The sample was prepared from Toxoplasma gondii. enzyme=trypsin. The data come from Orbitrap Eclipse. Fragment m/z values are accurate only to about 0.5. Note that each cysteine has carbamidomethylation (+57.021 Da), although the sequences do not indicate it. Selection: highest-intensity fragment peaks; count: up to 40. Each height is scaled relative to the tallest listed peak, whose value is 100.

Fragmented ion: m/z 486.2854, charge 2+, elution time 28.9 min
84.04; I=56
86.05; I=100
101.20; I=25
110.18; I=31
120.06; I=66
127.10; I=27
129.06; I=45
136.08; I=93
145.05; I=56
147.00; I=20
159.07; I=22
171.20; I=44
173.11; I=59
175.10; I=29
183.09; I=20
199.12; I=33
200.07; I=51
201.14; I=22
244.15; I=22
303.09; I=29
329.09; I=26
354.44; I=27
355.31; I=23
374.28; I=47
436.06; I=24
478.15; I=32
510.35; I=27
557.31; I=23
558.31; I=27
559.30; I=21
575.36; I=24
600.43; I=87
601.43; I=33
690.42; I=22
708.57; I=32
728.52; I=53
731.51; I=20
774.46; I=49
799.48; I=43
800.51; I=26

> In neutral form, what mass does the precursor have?
970.556 Da, which is the difference m/z − 1.00728 multiplied by 2.

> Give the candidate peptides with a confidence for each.
TAAQLLAAGR
Confidence: confident

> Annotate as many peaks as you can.
| m/z | ion |
|---|---|
| 86.05 | imm. L/I |
| 145.05 | a2 |
| 173.11 | b2 |
| 175.10 | y1 |
| 244.15 | b3 |
| 303.09 | y3 |
| 374.28 | y4 |
| 436.06 | y9^2+ |
| 600.43 | y6 |
| 601.43 | y6 isotope |
| 728.52 | y7 |
| 799.48 | y8 |
| 800.51 | y8 isotope |